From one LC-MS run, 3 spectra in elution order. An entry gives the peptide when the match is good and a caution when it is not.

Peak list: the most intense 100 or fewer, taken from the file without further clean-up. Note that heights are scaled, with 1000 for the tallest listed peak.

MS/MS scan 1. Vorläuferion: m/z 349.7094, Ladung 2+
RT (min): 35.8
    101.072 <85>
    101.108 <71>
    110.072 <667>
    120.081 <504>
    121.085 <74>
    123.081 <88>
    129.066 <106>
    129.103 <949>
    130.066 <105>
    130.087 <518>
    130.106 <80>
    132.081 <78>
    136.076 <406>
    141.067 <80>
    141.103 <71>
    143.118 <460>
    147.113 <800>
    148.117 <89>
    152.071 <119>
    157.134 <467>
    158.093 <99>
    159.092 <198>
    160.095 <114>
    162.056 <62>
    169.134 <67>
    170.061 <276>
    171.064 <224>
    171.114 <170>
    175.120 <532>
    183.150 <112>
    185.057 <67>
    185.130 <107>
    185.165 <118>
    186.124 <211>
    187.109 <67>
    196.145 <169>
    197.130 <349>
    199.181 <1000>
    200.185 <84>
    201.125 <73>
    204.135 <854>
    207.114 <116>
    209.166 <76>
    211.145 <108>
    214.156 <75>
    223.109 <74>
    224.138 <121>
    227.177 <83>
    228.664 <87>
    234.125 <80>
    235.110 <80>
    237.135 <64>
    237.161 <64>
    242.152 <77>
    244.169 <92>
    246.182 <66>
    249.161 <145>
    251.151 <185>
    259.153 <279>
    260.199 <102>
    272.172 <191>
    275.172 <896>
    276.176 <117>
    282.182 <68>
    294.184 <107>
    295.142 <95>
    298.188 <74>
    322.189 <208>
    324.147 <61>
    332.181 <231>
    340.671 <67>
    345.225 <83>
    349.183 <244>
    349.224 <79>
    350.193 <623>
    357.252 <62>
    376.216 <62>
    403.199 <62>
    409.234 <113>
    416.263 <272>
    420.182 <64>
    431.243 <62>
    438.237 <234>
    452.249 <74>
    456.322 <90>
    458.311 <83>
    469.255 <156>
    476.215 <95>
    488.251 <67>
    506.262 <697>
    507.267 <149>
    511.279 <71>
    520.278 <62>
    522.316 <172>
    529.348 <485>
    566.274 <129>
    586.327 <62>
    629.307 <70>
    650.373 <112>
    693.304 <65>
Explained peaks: no ion series assigned
Proposed peptide: not identified

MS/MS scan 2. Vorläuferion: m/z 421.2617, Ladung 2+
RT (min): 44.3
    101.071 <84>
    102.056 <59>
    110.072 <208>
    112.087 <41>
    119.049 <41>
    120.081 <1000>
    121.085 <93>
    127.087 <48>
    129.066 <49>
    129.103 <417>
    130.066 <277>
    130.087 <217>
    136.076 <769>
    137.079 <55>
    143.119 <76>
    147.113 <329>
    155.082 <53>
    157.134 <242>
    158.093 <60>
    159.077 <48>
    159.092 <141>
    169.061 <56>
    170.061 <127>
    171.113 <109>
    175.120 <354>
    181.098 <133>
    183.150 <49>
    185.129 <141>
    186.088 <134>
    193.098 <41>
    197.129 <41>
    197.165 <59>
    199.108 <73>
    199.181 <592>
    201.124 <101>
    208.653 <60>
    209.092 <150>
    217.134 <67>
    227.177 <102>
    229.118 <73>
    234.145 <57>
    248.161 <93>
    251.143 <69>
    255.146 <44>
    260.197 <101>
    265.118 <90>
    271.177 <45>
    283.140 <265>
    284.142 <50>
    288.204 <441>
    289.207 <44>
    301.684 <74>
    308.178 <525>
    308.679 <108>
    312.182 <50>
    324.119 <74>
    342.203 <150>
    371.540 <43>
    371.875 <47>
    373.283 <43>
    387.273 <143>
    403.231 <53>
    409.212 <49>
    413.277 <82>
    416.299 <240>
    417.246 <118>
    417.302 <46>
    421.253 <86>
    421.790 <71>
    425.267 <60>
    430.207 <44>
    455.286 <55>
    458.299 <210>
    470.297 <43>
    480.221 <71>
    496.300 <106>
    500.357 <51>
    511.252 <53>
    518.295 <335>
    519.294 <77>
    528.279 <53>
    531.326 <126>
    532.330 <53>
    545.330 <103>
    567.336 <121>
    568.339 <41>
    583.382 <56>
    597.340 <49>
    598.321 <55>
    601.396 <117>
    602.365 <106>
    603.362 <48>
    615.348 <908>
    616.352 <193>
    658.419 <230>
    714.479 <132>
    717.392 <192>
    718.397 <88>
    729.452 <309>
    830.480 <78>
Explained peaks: 175.120 is y_1; 288.204 is y_2; 417.246 is y_3; 518.295 is y_4; 615.348 is y_5; 308.178 is y_5^2+; 227.177 is b_2; 158.093 is y_1-NH3; 271.177 is y_2-NH3; 597.340 is y_5-H2O; 598.321 is y_5-NH3; 199.181 is a_2; 102.056 is imm(E); 112.087 is imm(R-NH3); 289.207 is y_2 isotope; 308.679 is y_5^2+ isotope; 519.294 is y_4 isotope; 616.352 is y_5 isotope
Proposed peptide: LIPTELR
Match probability: 0.85
Modifications: none
Molecular formula: C38H68N10O11
Precursor error: +2.3 ppm
Looks chimeric with: KIDILLK, 2+, precursor 421.79. Ions: 147.113 is y_1; 260.197 is y_2; 373.283 is y_3; 470.297 is b_4; 583.382 is b_5; 601.396 is y_5; 714.479 is y_6

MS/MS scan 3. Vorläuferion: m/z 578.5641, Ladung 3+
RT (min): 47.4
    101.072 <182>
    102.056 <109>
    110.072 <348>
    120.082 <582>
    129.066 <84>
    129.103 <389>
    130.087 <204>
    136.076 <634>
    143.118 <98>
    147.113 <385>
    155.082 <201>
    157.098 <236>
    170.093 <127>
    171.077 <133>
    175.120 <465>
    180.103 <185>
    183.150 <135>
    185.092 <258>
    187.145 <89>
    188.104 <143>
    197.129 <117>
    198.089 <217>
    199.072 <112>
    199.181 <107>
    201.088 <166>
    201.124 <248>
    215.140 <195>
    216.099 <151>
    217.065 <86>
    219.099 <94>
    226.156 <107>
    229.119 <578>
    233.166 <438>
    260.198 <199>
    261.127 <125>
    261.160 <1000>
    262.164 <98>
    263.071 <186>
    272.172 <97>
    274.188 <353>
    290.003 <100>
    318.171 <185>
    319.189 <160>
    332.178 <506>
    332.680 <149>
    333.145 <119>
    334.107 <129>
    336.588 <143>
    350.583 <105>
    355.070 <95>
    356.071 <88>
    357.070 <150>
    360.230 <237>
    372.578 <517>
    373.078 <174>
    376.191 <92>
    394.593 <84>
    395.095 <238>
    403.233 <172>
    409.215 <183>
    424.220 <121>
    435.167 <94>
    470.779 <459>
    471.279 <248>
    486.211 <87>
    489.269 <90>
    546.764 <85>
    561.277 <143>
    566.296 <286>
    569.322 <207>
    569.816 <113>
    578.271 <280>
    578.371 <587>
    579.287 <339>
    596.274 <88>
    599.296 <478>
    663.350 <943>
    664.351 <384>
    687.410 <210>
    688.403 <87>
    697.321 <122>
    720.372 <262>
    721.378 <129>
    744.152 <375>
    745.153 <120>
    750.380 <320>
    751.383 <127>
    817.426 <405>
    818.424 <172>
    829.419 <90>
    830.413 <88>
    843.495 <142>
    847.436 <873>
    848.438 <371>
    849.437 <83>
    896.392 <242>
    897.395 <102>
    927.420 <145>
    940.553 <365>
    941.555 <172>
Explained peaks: no ion series assigned
Proposed peptide: not identified

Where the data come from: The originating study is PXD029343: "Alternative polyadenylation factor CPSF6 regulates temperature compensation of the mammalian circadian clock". Sample origin: Homo sapiens. Sample details: strain: U-2 OS; material: cells. The proteins had been digested by trypsin. Fragmentation was carried out by HCD, with Q Exactive HF as the instrument.